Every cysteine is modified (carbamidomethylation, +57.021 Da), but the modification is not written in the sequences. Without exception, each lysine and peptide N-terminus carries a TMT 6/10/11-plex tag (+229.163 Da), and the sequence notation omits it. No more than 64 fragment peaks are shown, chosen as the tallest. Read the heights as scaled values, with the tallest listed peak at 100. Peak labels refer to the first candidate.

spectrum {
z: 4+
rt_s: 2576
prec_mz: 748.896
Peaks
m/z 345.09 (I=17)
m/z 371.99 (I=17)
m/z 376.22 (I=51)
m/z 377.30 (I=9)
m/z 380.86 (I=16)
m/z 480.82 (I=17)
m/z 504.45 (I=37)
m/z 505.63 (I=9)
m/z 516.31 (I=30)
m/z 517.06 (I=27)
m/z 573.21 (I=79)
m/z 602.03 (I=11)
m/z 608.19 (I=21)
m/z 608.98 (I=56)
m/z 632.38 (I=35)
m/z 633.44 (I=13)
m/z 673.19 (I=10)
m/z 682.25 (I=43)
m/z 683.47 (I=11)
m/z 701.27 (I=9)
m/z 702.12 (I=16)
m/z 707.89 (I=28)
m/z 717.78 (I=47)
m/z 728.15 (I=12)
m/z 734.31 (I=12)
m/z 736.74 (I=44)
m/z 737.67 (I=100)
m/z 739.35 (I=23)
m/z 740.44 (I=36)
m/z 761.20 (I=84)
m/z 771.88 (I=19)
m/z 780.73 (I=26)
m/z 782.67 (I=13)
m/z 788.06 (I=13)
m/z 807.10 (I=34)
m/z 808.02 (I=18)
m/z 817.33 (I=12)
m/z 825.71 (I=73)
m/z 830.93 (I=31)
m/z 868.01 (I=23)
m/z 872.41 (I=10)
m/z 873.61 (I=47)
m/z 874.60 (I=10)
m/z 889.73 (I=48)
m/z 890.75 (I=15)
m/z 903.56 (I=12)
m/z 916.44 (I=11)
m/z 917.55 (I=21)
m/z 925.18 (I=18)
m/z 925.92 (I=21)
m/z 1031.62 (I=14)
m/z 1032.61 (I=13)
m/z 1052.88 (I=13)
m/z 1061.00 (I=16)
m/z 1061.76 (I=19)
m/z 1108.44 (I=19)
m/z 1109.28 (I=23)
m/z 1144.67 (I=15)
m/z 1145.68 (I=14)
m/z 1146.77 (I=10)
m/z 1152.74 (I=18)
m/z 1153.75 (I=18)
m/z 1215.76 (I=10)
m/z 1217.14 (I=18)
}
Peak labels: 376.22 [y1] | 504.45 [y2] | 632.38 [y3] | 380.86 [y4++] | 873.61 [y5] | 602.03 [y8++] | 761.20 [y11++] | 825.71 [y12++] | 889.73 [y13++] | 925.18 [y14++] | 903.56 [b6] | 1031.62 [b8] | 1144.67 [b9] | 1215.76 [b10] | 736.74 [b12++] | 780.73 [b13++] | 728.15 [b12-H2O++] | 807.10 [b14-H2O++] | 377.30 [y1 M+1] | 505.63 [y2 M+1] | 633.44 [y3 M+1] | 874.60 [y5 M+1]
Matches:
- IMSTLQGALAQESACNNTLQQQK	99%
PTMs: only the fixed ones | Elemental formula: C119[13C]8H216N34[15N]2O42S2 | Explained intensity: 39% | Bond coverage: 13 of 22 | Protein: Mitotic checkpoint serine/threonine-protein kinase BUB1 beta (BUB1B, O60566) | Location: 37-59 | Measured neutral mass: 2991.555 Da | Order not fixed by the main ion series: I1-Q6, G7-A8, A14-C15, N16-T18

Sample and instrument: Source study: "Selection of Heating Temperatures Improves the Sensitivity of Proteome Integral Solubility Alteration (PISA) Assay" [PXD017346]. Origin (species): Homo sapiens. The study evaluates how the choice of heating temperatures affects the sensitivity of the proteome integral solubility alteration (PISA) thermal shift assay. Human cell line lysate was treated with a ligand (here 10 mM NAD) or control, heated at selected temperatures (52 and 54 °C), and the soluble fractions were compared by TMT-based quantitative proteomics. Conditions of this sample: material: cell line lysate. The digestion used trypsin. Instrument = Orbitrap Fusion; fragmentation = CID. Fragments were measured at unit resolution, so match them within 0.5 m/z.